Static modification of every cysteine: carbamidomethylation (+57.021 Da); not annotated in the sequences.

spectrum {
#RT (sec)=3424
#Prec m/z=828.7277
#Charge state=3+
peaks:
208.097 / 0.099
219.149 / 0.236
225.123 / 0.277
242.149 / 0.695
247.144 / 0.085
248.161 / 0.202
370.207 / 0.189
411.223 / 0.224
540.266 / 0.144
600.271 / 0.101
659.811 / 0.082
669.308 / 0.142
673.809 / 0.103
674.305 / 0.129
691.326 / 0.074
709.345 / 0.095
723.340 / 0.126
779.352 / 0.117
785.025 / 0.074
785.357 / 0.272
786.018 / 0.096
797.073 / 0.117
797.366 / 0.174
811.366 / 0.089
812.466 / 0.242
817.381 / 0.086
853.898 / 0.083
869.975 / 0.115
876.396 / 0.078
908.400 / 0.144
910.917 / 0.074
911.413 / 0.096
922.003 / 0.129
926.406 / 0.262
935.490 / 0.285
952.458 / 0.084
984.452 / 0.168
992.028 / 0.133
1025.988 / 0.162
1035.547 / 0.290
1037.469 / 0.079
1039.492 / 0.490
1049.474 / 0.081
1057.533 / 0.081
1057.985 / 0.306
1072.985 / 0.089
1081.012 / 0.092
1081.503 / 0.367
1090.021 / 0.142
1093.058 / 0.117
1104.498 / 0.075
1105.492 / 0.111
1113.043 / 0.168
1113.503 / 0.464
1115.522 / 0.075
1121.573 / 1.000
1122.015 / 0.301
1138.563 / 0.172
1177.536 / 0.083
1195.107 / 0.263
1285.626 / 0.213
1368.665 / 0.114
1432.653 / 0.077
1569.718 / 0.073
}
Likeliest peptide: LQQFFNHHM[Oxidation]FVLEQEEYTK
Assignment confidence: very high, 99%
Calculated mass: 2483.1580 Da
Intensity explained: 60%
Bond coverage: 16 of 18
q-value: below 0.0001
Order taken from the database: L1-Q2, T18-K19
Annotation:
ion	m/z
y2 +TK	248.161
y3 +Y	411.223
y4 +E	540.266
y5 +E	669.308
y6 +Q	797.366
y7 +E	926.406
y8 +L	1039.492
y9 +V	1138.563
y10 +F	1285.626
y11 +M[Oxidation]	1432.653
y12 +H	1569.718
y12++	785.357
y13++ +H	853.898
y14++ +N	910.917
y15++ +F	984.452
y16++ +F	1057.985
y17++ +Q	1122.015
b2 +LQ	242.149
b3 +Q	370.207
b9++	600.271
b10++ +F	673.809
b11++ +V	723.340
b16++	1037.469
y6-H2O	779.352
y7-H2O	908.400
y11-CH4SO	1368.665
y16-CH4SO++	1025.988
y16-NH3++	1049.474
y17-CH4SO++	1090.021
y17-NH3++	1113.503
y18-NH3++	1177.536
b2-NH3	225.123
FV-CO internal	219.149
FV internal	247.144
b10++ isotope	674.305
y14++ isotope	911.413

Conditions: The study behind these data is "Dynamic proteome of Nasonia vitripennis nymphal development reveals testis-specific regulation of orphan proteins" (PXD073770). Sampled organism(s): Nasonia vitripennis. Protease used: trypsin. Data acquired on Q Exactive HF.